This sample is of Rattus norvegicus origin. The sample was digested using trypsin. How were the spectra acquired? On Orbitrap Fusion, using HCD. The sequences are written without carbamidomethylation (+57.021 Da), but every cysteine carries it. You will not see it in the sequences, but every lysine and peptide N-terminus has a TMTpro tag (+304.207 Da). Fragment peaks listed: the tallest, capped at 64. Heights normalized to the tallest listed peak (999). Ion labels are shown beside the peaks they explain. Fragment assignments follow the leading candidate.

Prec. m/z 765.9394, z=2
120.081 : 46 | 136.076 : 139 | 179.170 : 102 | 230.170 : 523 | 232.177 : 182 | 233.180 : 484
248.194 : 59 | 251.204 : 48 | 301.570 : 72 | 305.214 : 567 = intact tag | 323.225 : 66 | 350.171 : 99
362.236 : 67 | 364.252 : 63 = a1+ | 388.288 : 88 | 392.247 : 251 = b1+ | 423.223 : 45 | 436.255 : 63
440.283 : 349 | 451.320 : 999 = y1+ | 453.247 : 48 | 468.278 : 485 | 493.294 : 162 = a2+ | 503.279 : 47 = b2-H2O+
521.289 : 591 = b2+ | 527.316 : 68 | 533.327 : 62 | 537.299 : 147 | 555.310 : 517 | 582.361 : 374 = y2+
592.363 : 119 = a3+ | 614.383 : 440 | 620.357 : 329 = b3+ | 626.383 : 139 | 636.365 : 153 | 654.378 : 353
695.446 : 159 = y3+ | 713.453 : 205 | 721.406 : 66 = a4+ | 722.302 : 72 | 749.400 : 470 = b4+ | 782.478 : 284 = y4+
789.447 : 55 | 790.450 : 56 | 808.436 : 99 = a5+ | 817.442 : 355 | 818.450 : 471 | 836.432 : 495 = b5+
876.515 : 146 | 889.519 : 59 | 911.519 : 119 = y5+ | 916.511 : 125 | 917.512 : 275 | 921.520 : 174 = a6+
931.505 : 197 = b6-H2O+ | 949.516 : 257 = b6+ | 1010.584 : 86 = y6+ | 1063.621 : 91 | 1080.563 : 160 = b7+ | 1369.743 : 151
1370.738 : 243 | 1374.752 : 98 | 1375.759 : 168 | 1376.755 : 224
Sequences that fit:
- SEVESLMK (prob. 0.99)
Mods: only the fixed ones
Monoisotopic mass: 1529.8620 Da
Mass error: +1.5 ppm
Intensity explained: 44%
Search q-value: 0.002
Source protein: Rho GTPase-activating protein 26 (Arhgap26, A0A8I6APL5)
Protein positions: 244-251
Measured neutral mass: 1529.864 Da
Order not shown by the fragments: none